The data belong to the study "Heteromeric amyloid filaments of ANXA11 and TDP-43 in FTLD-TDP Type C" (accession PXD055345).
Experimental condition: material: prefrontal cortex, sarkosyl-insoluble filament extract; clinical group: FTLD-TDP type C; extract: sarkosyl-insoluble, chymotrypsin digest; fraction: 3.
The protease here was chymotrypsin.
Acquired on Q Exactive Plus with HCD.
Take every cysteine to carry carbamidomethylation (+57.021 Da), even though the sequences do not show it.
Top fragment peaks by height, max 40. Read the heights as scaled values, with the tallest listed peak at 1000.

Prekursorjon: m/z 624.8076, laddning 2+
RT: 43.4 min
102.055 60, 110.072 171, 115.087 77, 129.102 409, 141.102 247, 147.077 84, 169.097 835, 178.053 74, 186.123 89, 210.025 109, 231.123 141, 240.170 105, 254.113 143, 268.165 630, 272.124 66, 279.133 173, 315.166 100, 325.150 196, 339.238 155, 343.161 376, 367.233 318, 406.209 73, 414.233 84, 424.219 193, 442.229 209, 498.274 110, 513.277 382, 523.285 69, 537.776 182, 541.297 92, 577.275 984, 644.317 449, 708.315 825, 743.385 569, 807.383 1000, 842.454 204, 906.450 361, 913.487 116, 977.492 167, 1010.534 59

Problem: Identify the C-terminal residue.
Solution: Arginine, R.

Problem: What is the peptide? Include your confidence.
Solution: SSPAVVMPTM(+15.99)GR
How sure: 99%

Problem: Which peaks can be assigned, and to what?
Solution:
y5: 577.275
y6: 708.315
y7: 807.383
y8: 906.450
y9: 977.492
y10++: 537.776
b3: 272.124
b4: 343.161
b5: 442.229
b6: 541.297
y5-CH4SO: 513.277
y6-CH4SO: 644.317
y7-CH4SO: 743.385
y8-CH4SO: 842.454
y9-CH4SO: 913.487
b3-H2O: 254.113
b4-H2O: 325.150
b5-H2O: 424.219
b6-H2O: 523.285
a2: 147.077
a4: 315.166
a5: 414.233
int. PA-CO: 141.102
int. PA: 169.097
int. PAV: 268.165
int. PAVV: 367.233
int. PAVVM: 498.274

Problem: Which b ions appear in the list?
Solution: b3, b4, b5 and b6.

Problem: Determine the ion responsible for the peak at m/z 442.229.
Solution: Ion b5 is the peak at m/z 442.229: the first 5 residues (SSPAV), charge 1+.

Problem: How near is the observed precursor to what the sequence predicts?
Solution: From the calculated m/z, 624.8074, an error of +0.3 ppm follows.

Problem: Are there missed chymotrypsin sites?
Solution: There are none.